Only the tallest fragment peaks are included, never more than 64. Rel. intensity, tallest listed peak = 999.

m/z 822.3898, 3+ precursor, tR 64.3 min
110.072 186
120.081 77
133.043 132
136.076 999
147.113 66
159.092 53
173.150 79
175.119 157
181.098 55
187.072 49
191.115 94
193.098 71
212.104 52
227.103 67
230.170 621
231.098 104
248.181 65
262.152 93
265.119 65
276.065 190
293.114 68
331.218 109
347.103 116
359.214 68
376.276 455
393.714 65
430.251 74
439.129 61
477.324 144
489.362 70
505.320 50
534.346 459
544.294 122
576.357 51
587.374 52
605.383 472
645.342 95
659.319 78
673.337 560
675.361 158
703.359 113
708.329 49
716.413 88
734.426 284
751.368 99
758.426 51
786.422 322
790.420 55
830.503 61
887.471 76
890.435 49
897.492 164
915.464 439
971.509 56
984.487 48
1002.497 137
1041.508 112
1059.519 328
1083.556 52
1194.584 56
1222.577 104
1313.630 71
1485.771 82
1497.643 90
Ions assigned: imm(C(cam)) at 133.043 | imm(Y) at 136.076 | internal-DA at 187.072 | tag ion at 230.170 | internal-YE-CO at 265.119 | internal-C(+57.02)D at 276.065 | internal-YE at 293.114 | a1 at 331.218 | internal-C(+57.02)DA at 347.103 | b1 at 359.214 | y1 at 376.276 | b2 at 430.251 | internal-YC(+57.02)D at 439.129 | y2 at 477.324 | y3 at 534.346 | b3 at 544.294 | y4-H2O at 587.374 | y4 at 605.383 | a4 at 645.342 | b4 at 673.337 | y5-H2O at 716.413 | y5 at 734.426 | a5 at 758.426 | b5 at 786.422 | a6 at 887.471 | y6 at 897.492 | b6 at 915.464 | b7-H2O at 984.487 | b7 at 1002.497 | b8-H2O at 1041.508 | b8 at 1059.519 | y8 at 1083.556 | a9 at 1194.584 | b9 at 1222.577 | b11 at 1497.643
Top hit: (+229.16)-EANELESGYC(+57.02)DAYEAGTK(+229.16)
Assignment confidence: 0.99
Mods: a TMT 6/10/11-plex tag on the N-terminus, carbamidomethylation on C10 and a TMT 6/10/11-plex tag on K18
Molecular formula: C99[13C]8H163N23[15N]2O39S
Precursor mass error: +0.2 ppm
Explained intensity: 76%
Backbone bonds with an ion: 17 of 17
Source protein: TIM2 protein (timeout, Q9NAX2)
Taxon: Drosophila melanogaster
Observed mass: 2464.148 Da

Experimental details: In terms of species, the sample is from Drosophila melanogaster. Proteins were cut into peptides with trypsin. Fragmentation | HCD.